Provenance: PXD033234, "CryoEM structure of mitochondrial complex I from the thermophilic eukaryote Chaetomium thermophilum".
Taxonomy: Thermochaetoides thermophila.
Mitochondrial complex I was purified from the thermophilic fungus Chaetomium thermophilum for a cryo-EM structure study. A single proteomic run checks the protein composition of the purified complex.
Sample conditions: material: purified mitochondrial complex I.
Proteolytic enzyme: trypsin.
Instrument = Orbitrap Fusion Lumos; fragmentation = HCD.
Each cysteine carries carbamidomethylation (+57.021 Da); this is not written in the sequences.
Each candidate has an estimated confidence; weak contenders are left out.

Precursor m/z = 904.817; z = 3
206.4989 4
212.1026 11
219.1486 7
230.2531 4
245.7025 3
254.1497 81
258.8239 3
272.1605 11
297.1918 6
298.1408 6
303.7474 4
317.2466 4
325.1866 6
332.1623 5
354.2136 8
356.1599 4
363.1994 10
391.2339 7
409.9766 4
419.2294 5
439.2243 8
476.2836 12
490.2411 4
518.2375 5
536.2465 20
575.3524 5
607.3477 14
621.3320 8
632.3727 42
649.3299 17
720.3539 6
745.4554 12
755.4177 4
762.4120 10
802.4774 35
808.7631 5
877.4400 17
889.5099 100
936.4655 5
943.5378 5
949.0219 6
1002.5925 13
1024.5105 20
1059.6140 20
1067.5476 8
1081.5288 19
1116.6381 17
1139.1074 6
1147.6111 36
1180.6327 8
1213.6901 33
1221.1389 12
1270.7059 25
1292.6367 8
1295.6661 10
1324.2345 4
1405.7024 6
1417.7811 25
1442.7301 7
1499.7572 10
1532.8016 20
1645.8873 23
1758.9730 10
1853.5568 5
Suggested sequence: ATVFPEATHILDFGPGGISGLGVLTSR
How sure: 99%
PTMs: none; Calculated monoisotopic mass: 2711.4283 Da; Share of listed intensity explained: 78%; Bonds covered: 18 of 26; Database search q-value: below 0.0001; Species: Chaetomium thermophilum; Precursor neutral mass: 2711.429 Da; Order not shown by the fragments: A1-V3, P5-H9, T25-R27
Assignments:
206.4989 4 ?
212.1026 11 internal GPG
219.1486 7 ?
230.2531 4 ?
245.7025 3 ?
254.1497 81 b3-H2O
258.8239 3 ?
272.1605 11 b3
297.1918 6 ?
298.1408 6 internal PEA
303.7474 4 ?
317.2466 4 ?
325.1866 6 internal PGGI
332.1623 5 ?
354.2136 8 ?
356.1599 4 ?
363.1994 10 y3
391.2339 7 a4
409.9766 4 ?
419.2294 5 b4
439.2243 8 ?
476.2836 12 y4
490.2411 4 ?
518.2375 5 ?
536.2465 20 internal PEATH
575.3524 5 y5
607.3477 14 y13 2+
621.3320 8 ?
632.3727 42 y6
649.3299 17 internal PEATHI
720.3539 6 ?
745.4554 12 y7
755.4177 4 ?
762.4120 10 ?
802.4774 35 y8
808.7631 5 ?
877.4400 17 ?
889.5099 100 y9
936.4655 5 b9-H2O
943.5378 5 ?
949.0219 6 ?
1002.5925 13 y10
1024.5105 20 ?
1059.6140 20 y11
1067.5476 8 b10
1081.5288 19 ?
1116.6381 17 y12
1139.1074 6 y23-NH3 2+
1147.6111 36 y23 2+
1180.6327 8 b11
1213.6901 33 y13
1221.1389 12 y24 2+
1270.7059 25 y14
1292.6367 8 ?
1295.6661 10 b12
1324.2345 4 ?
1405.7024 6 ?
1417.7811 25 y15
1442.7301 7 b13
1499.7572 10 b14
1532.8016 20 y16
1645.8873 23 y17
1758.9730 10 y18
1853.5568 5 ?